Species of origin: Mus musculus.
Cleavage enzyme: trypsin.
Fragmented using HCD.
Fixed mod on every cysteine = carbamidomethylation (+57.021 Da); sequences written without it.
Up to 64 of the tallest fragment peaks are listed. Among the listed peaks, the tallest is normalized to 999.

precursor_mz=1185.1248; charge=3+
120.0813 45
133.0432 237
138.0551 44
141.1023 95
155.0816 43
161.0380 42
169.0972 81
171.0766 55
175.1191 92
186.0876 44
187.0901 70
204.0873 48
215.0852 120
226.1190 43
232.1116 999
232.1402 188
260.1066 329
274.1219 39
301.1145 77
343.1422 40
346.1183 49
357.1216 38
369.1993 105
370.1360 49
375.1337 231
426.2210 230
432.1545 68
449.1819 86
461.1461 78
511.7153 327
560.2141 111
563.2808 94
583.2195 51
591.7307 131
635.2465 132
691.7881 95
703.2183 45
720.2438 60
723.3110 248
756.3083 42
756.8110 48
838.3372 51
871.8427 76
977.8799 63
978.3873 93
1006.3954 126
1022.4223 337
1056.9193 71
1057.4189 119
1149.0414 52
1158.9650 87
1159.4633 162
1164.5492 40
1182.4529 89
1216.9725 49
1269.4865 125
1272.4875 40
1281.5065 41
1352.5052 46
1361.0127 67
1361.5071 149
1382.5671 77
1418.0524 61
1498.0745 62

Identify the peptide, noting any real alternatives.
1. CVDGQCICEDGFTGPDCAELSCPSDCHGHGR: 0.99

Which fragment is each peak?
120.0813: immonium F
133.0432: a1
155.0816: internal GP
175.1191: y1
186.0876: internal GQ
232.1116: a2
232.1402: y2
260.1066: b2
274.1219: internal CI
301.1145: internal DGQ
346.1183: internal GQC
357.1216: b3-H2O
369.1993: y3
375.1337: b3
426.2210: y4
432.1545: b4
461.1461: internal DGQC
511.7153: y9++
560.2141: b5
563.2808: y5
583.2195: y10-NH3++
591.7307: y10++
635.2465: y11++
691.7881: y12++
703.2183: b6-NH3
720.2438: b6
723.3110: y6
756.3083: y13++
756.8110: y13++ 13C
838.3372: y7
871.8427: y15++
977.8799: y17++
978.3873: y17++ 13C
1006.3954: y18++
1022.4223: y9
1056.9193: y19++
1057.4189: y19++ 13C
1158.9650: y21++
1159.4633: y21++ 13C
1182.4529: y10
1269.4865: y11
1272.4875: y23-NH3++
1352.5052: y24-NH3++
1361.0127: y24++
1361.5071: y24++ 13C
1382.5671: y12

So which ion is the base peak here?
Peak at m/z 232.1116, assigned a2: the first 2 residues (CV), charge 1+, minus CO.

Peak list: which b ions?
b2, b3, b4, b5 and b6.

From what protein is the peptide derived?
Tenascin (Tnc, Q80YX1), residues 511 to 541.